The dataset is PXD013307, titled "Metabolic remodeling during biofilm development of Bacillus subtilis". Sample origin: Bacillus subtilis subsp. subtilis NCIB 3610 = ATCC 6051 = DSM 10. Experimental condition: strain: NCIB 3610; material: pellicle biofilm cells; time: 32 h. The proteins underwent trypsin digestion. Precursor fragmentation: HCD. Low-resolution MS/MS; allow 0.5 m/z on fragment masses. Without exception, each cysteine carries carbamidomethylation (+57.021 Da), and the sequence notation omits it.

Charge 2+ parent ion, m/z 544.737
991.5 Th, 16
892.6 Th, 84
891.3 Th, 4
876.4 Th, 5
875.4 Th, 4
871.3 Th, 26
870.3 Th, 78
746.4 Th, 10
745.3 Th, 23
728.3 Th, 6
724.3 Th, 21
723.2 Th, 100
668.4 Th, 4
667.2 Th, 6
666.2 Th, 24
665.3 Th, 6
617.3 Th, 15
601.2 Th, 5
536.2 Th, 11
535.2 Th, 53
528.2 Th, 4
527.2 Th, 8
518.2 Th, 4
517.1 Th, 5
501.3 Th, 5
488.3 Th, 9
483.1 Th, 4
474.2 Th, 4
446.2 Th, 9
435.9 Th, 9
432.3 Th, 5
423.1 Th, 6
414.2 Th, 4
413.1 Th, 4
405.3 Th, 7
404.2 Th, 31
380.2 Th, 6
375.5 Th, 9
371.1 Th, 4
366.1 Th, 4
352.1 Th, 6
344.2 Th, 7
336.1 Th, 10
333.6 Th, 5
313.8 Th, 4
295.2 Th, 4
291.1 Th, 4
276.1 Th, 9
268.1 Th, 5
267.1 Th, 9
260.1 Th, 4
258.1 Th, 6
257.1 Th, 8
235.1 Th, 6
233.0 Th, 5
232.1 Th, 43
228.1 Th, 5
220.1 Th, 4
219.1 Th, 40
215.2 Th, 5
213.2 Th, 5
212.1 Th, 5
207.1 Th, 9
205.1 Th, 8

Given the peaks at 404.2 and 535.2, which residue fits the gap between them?
With a residue mass of 131.0, methionine (M) matches the gap of 131.0.

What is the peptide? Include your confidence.
AFFGMMGDGR [99%]

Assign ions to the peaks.
215.2 -> y(2)-NH3; 219.1 -> b(2); 232.1 -> y(2); 333.6 -> y(6)++; 366.1 -> b(3); 404.2 -> y(4); 423.1 -> b(4); 435.9 -> y(8)++; 535.2 -> y(5); 666.2 -> y(6); 723.2 -> y(7); 870.3 -> y(8); 871.3 -> y(8) isotope

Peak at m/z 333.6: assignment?
m/z 333.6 is identified as y(6)++, representing the last 6 residues (MMGDGR), charge 2+.